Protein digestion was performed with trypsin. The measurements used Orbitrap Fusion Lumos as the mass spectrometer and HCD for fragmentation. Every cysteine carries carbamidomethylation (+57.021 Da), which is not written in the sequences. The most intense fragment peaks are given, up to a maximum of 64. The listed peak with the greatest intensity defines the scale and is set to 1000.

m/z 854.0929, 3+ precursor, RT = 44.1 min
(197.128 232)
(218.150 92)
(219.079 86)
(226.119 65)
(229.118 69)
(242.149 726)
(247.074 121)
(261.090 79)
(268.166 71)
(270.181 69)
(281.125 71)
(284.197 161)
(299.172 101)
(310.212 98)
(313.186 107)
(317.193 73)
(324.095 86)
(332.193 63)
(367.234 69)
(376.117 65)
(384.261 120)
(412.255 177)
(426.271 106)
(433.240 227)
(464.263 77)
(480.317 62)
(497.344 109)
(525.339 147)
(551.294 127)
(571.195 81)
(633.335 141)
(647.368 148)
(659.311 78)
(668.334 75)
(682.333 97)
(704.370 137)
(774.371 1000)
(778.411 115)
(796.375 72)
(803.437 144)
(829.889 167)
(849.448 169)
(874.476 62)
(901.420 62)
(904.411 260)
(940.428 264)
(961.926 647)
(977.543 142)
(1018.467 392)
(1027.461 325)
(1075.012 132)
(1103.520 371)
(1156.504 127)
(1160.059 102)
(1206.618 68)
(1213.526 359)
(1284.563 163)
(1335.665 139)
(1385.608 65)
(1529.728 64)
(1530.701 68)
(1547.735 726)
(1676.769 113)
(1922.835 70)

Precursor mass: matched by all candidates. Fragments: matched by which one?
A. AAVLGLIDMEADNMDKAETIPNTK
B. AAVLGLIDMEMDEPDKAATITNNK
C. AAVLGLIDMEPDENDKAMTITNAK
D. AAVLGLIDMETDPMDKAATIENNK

C

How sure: almost certain
Peak annotations: 218.150 [y2]; 332.193 [y3]; 433.240 [y4]; 647.368 [y6]; 778.411 [y7]; 849.448 [y8]; 977.543 [y9]; 1206.618 [y11]; 1335.665 [y12]; 668.334 [y12²⁺]; 1547.735 [y14]; 774.371 [y14²⁺]; 1676.769 [y15]; 904.411 [y16²⁺]; 1922.835 [y17]; 961.926 [y17²⁺]; 1018.467 [y18²⁺]; 1075.012 [y19²⁺]; 1103.520 [y20²⁺]; 1160.059 [y21²⁺]; 242.149 [b3]; 412.255 [b5]; 525.339 [b6]; 1529.728 [y14-H2O]; 1530.701 [y14-NH3]; 829.889 [y15-H2O²⁺]; 384.261 [a5]; 497.344 [a6]; 219.079 [internal-DM-CO]; 229.118 [internal-ID]; 247.074 [internal-DM]; 261.090 [internal-ME]; 270.181 [internal-VLG]; 284.197 [internal-AVL]; 376.117 [internal-DME]; 571.195 [internal-PDEND]